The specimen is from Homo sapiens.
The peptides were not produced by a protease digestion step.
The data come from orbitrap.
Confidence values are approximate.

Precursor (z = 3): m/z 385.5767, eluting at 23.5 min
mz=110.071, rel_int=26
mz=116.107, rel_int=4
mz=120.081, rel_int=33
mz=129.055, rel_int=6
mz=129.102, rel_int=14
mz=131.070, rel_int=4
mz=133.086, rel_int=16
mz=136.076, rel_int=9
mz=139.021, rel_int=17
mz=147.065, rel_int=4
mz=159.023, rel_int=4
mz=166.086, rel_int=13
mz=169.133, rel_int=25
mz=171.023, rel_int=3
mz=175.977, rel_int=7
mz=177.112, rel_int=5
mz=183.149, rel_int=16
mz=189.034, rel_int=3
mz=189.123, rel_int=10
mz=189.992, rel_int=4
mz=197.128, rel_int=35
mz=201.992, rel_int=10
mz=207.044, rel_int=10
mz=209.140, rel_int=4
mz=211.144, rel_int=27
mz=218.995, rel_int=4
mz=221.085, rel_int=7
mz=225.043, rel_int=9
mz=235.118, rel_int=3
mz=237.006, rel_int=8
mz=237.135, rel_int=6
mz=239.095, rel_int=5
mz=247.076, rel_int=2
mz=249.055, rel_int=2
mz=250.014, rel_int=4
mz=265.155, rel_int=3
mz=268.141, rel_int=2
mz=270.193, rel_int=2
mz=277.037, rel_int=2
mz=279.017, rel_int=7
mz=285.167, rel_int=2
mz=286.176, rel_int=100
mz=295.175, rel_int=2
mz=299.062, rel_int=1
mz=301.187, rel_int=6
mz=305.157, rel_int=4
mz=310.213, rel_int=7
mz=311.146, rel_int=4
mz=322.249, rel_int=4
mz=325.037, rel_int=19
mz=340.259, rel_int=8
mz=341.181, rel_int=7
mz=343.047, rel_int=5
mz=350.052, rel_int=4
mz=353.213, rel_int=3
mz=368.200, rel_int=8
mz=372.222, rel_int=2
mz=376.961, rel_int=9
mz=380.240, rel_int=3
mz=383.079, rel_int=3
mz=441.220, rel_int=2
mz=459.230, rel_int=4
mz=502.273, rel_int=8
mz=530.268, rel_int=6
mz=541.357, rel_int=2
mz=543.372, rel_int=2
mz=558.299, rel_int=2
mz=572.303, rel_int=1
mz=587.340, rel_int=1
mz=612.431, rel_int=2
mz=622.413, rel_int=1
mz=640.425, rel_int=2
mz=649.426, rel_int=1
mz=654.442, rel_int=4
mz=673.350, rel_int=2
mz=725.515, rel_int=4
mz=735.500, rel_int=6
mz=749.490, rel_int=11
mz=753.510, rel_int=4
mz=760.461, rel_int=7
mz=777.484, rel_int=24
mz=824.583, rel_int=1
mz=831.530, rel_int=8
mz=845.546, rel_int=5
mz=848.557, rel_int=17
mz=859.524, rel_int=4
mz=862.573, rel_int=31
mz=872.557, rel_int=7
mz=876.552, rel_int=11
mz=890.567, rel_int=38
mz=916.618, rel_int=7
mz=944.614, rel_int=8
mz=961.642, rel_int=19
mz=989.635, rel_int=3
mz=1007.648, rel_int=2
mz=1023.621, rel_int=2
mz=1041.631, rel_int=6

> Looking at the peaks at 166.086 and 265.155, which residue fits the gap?
The match is valine (V): gap 99.069, residue mass 99.068.

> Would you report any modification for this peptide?
No reportable modification.

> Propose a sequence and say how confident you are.
IQRKKVHVF
Assignment confidence: very high, 99%

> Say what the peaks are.
imm H (110.071), imm F (120.081), y1 (166.086), y2 (265.155), b3-H2O (380.240), b5 (654.442), a6 (725.515), b6-H2O (735.500), b6 (753.510), a7 (862.573), b7-H2O (872.557), b7 (890.567), a8 (961.642), b8 (989.635), y8 (1041.631)